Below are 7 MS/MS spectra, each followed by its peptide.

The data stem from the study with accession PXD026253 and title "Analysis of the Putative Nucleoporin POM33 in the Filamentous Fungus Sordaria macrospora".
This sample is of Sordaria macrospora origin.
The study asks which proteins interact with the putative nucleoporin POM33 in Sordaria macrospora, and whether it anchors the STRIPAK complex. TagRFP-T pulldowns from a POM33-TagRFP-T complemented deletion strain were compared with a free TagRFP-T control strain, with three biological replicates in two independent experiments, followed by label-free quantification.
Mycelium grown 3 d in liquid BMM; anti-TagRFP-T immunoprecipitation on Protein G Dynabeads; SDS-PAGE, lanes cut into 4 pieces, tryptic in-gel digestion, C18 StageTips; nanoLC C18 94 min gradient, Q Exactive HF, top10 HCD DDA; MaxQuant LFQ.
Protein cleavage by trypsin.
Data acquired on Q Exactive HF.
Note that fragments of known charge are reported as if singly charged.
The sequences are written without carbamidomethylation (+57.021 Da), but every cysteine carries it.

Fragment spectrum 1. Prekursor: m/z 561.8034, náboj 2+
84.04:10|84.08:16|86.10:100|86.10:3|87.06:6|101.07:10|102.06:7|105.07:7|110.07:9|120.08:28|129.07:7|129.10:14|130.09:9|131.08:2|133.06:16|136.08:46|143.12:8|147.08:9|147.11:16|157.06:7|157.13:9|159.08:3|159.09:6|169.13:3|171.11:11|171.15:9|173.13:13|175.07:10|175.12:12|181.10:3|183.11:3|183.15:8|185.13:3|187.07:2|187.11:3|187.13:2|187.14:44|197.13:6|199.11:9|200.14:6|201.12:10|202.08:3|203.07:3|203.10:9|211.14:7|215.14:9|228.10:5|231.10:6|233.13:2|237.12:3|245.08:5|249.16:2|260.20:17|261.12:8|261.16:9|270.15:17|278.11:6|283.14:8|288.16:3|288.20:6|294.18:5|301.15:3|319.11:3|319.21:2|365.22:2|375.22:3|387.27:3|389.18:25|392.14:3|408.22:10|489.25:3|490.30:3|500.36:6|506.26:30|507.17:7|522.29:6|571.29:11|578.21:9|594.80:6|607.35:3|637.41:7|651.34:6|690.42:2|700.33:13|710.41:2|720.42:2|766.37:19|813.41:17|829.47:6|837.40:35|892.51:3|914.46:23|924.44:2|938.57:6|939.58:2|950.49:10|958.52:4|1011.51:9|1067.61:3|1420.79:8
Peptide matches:
1. TETALLEFAK (prob. 99%)
PTMs: none
Error: -4.1 ppm
Neutral mass: 1121.592 Da
Peak annotations: 84.04 [imm. E-H2O]; 84.08 [imm. K-NH3]; 86.10 [imm. L/I]; 102.06 [imm. E]; 120.08 [imm. F]; 129.10 [y1-H2O+]; 130.09 [y1-NH3+]; 147.11 [y1+]; 200.14 [y2-H2O+]; 201.12 [y2-NH3+]; 203.10 [a2+]; 231.10 [b2+]; 365.22 [y3+]; 607.35 [y5+]; 892.51 [y8+]

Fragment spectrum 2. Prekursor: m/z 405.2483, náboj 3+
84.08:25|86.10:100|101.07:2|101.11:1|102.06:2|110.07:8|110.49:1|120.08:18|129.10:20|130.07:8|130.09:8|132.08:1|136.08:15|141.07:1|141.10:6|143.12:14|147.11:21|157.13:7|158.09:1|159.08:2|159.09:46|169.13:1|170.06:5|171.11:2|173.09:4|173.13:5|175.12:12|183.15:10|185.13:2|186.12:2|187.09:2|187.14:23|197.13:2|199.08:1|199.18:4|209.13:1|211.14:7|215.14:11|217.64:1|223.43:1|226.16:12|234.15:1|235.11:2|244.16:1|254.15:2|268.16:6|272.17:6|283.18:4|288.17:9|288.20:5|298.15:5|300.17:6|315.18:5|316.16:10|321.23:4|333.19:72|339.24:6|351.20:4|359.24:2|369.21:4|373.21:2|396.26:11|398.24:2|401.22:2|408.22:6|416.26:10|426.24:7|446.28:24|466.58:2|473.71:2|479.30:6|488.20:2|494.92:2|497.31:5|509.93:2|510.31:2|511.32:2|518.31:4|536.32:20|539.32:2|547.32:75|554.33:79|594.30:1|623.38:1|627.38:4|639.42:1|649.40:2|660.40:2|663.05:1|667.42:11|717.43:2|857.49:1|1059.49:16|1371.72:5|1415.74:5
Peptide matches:
1. KPLGTGITLWK (prob. 99%)
PTMs: none
Error: +0.0 ppm
Neutral mass: 1212.723 Da
Peak annotations: 84.08 [imm. K-NH3]; 86.10 [imm. L/I]; 101.11 [a1+]; 129.10 [y1-H2O+]; 130.09 [y1-NH3+]; 141.07 [GT-H2O internal]; 143.12 [LG-CO internal]; 147.11 [y1+]; 159.08 [GT internal]; 159.09 [imm. W]; 171.11 [LG internal]; 183.15 [PL-CO internal]; 187.14 [IT-CO internal]; 197.13 [IT-H2O internal]; 209.13 [b2-NH3+]; 211.14 [PL internal]; 215.14 [IT internal]; 226.16 [b2+]; 268.16 [PLG internal]; 300.17 [LW internal]; 315.18 [y2-H2O+]; 316.16 [y2-NH3+]; 321.23 [b3-H2O+]; 333.19 [y2+]; 339.24 [b3+]; 369.21 [PLGT internal]; 373.21 [TGIT internal]; 396.26 [b4+]; 401.22 [TLW internal]; 426.24 [PLGTG internal]; 446.28 [y3+]; 479.30 [b5-H2O+]; 497.31 [b5+]; 536.32 [b6-H2O+]; 539.32 [PLGTGI internal]; 547.32 [y4+]; 554.33 [b6+]; 639.42 [a7+]; 649.40 [b7-H2O+]; 660.40 [y5+]; 667.42 [b7+]; 717.43 [y6+]; 857.49 [y8-H2O+]

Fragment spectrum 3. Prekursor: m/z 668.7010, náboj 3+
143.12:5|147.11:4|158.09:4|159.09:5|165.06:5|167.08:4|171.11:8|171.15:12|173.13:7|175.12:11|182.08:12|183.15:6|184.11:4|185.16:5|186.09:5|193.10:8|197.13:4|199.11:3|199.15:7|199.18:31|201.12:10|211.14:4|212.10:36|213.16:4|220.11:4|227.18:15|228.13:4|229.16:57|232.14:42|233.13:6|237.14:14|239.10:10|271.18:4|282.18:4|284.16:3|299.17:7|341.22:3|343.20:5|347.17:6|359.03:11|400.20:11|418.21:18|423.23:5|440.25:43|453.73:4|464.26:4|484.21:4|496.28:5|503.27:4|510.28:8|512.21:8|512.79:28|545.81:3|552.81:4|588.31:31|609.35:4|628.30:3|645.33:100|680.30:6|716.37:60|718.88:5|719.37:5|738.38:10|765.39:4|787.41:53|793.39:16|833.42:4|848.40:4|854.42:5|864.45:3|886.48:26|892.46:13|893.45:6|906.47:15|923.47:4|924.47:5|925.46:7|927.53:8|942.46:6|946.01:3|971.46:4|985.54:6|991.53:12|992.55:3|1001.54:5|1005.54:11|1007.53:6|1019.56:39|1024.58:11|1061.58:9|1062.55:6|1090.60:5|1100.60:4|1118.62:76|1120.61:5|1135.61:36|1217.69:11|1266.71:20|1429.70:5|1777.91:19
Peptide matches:
1. LLGTTDHPALVVAAGGIADGR (prob. 99%)
PTMs: none
Error: +0.6 ppm
Neutral mass: 2003.081 Da
Peak annotations: 143.12 [LG-CO internal]; 158.09 [y1-NH3+]; 171.11 [LG internal]; 171.15 [VV-CO internal]; 175.12 [y1+]; 185.16 [LV-CO internal]; 186.09 [AGG internal]; 199.15 [VV internal]; 199.18 [a2+]; 213.16 [LV internal]; 227.18 [b2+]; 228.13 [GGI internal]; 232.14 [y2+]; 282.18 [PAL internal]; 299.17 [VAAG internal]; 347.17 [y3+]; 400.20 [y4-H2O+]; 418.21 [y4+]; 453.73 [b9++]; 510.28 [b10++]; 588.31 [y6+]; 609.35 [b12++]; 645.33 [y7+]; 716.37 [y8+]; 738.38 [b7+]; 787.41 [y9+]; 886.48 [y10+]; 906.47 [b9+]; 946.01 [y20++]; 985.54 [y11+]; 1001.54 [b10-H2O+]; 1019.56 [b10+]; 1100.60 [b11-H2O+]; 1118.62 [b11+]; 1217.69 [b12+]; 1266.71 [y14+]; 1777.91 [y19+]

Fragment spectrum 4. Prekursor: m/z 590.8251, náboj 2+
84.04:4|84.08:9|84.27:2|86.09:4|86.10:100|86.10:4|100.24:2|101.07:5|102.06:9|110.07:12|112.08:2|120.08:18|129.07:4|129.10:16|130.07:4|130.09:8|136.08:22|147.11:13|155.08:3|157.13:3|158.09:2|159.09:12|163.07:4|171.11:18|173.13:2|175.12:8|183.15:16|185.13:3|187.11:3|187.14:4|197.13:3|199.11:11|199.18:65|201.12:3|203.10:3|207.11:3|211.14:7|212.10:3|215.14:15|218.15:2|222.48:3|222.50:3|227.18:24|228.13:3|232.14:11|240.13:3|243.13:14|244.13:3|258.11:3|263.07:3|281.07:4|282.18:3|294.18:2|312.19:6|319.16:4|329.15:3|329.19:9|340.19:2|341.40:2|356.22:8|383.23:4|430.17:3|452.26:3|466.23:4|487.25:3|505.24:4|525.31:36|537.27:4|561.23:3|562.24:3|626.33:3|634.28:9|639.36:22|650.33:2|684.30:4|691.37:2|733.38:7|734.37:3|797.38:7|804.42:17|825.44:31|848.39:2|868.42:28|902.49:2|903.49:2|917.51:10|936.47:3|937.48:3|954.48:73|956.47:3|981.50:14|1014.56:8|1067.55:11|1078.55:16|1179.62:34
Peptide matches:
1. IIEWNPVGPR (prob. 99%)
PTMs: none
Error: -3.7 ppm
Neutral mass: 1179.636 Da
Peak annotations: 84.04 [imm. E-H2O]; 86.10 [imm. L/I]; 102.06 [imm. E]; 155.08 [GP internal]; 158.09 [y1-NH3+]; 159.09 [imm. W]; 175.12 [y1+]; 197.13 [PV internal]; 199.18 [a2+]; 212.10 [NP internal]; 215.14 [IE-CO internal]; 227.18 [b2+]; 243.13 [IE internal]; 329.19 [y3+]; 356.22 [b3+]; 430.17 [EWN internal]; 525.31 [y5+]; 639.36 [y6+]; 825.44 [y7+]; 936.47 [y8-H2O+]; 937.48 [y8-H2O+ 13C]; 954.48 [y8+]

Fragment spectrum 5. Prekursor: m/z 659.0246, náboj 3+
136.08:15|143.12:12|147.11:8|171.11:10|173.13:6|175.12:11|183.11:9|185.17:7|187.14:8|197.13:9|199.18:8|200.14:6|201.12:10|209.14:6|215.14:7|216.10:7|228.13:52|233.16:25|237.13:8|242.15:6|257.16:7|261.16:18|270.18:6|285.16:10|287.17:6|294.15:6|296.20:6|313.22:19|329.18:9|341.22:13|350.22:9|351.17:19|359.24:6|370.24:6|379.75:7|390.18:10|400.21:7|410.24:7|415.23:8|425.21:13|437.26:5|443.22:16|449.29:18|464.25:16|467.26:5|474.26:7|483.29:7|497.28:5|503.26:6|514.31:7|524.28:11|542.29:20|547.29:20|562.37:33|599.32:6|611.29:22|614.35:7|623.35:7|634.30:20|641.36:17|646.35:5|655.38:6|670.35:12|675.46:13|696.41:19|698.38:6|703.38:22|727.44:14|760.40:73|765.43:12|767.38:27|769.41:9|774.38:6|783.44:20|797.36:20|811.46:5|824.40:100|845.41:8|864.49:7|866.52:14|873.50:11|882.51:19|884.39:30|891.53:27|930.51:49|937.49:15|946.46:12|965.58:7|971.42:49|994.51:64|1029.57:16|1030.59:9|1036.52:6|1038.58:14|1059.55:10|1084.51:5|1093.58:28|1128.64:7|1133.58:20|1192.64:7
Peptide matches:
1. GGLIGGSAGLVVGLGGVM(ox)LGM(ox)K (prob. 90%)
PTMs: oxidation on M18 and oxidation on M21
Error: -6.2 ppm
Neutral mass: 1974.052 Da
Peak annotations: 147.11 [y1+]; 200.14 [a3+]; 216.10 [GSA internal]; 228.13 [b3+]; 242.15 [AGL internal]; 270.18 [GLV internal]; 285.16 [GLGG internal]; 287.17 [y3-CH4SO+]; 294.15 [y2+]; 313.22 [a4+]; 329.18 [SAGL internal]; 341.22 [b4+]; 351.17 [y3+]; 437.26 [b6-H2O+]; 464.25 [y4+]; 524.28 [b7-H2O+]; 542.29 [b7+]; 547.29 [y11++]; 611.29 [y5+]; 670.35 [b9+]; 703.38 [y7-CH4SO+]; 760.40 [y8-CH4SO+]; 765.43 [b10-H2O+]; 767.38 [y7+]; 783.44 [b10+]; 824.40 [y8+]; 864.49 [b11-H2O+]; 882.51 [b11+]; 930.51 [y10-CH4SO+]; 937.49 [y9+]; 994.51 [y10+]; 1029.57 [y11-CH4SO+]; 1038.58 [b13+]; 1093.58 [y11+]; 1128.64 [y12-CH4SO+]; 1192.64 [y12+]

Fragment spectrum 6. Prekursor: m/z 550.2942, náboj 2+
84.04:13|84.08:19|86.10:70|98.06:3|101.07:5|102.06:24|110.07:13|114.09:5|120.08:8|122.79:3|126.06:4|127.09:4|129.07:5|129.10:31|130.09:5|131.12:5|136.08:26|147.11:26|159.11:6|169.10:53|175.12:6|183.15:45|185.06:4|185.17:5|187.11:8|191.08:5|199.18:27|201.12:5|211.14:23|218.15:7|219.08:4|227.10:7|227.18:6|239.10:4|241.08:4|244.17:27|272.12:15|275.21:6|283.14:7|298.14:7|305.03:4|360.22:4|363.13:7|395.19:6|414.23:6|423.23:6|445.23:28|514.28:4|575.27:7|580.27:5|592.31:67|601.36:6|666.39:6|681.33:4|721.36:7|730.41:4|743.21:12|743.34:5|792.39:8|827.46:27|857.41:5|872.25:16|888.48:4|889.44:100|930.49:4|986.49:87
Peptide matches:
1. LPPAEPGQYK (prob. 99%)
PTMs: none
Error: +2.6 ppm
Neutral mass: 1098.574 Da
Peak annotations: 84.04 [imm. E-H2O]; 84.08 [imm. K-NH3]; 86.10 [imm. L/I]; 101.07 [imm. Q]; 102.06 [imm. E]; 129.10 [y1-H2O+]; 130.09 [y1-NH3+]; 136.08 [imm. Y]; 147.11 [y1+]; 169.10 [PA internal]; 183.15 [a2+]; 211.14 [b2+]; 227.10 [EP internal]; 283.14 [PGQ internal]; 298.14 [PAE internal]; 395.19 [PPAE internal]; 445.23 [y8++]; 592.31 [y5+]; 721.36 [y6+]; 792.39 [y7+]; 889.44 [y8+]; 986.49 [y9+]

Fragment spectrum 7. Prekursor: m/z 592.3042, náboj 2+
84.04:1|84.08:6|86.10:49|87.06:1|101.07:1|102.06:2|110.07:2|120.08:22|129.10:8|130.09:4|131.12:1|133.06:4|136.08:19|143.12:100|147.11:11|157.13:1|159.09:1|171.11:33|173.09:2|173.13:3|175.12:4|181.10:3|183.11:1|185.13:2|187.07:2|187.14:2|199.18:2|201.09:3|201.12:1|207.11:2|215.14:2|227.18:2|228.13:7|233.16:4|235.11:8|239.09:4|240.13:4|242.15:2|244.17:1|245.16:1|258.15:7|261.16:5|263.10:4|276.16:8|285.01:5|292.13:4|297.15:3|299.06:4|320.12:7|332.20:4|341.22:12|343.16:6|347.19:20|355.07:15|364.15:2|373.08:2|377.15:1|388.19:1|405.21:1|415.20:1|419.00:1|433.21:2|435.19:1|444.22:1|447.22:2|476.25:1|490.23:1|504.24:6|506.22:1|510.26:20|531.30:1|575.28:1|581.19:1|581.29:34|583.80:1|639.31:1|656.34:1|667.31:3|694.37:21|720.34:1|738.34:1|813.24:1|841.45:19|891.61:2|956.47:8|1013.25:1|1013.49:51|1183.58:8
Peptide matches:
1. GLGDFLAYAEK (prob. 99%)
PTMs: none
Error: +1.5 ppm
Neutral mass: 1182.594 Da
Peak annotations: 84.04 [imm. E-H2O]; 84.08 [imm. K-NH3]; 86.10 [imm. L/I]; 102.06 [imm. E]; 120.08 [imm. F]; 129.10 [y1-H2O+]; 130.09 [y1-NH3+]; 136.08 [imm. Y]; 143.12 [a2+]; 147.11 [y1+]; 157.13 [LA-CO internal]; 171.11 [b2+]; 173.09 [AE-CO internal]; 185.13 [LA internal]; 201.09 [AE internal]; 207.11 [AY-CO internal]; 228.13 [b3+]; 233.16 [FL-CO internal]; 235.11 [AY internal]; 258.15 [y2-H2O+]; 261.16 [FL internal]; 263.10 [DF internal]; 276.16 [y2+]; 320.12 [GDF internal]; 332.20 [FLA internal]; 343.16 [b4+]; 347.19 [y3+]; 364.15 [YAE internal]; 433.21 [LGDF internal]; 435.19 [AYAE internal]; 447.22 [DFLA internal]; 490.23 [b5+]; 510.26 [y4+]; 581.29 [y5+]; 656.34 [b7-H2O+]; 694.37 [y6+]; 841.45 [y7+]; 956.47 [y8+]; 1013.49 [y9+]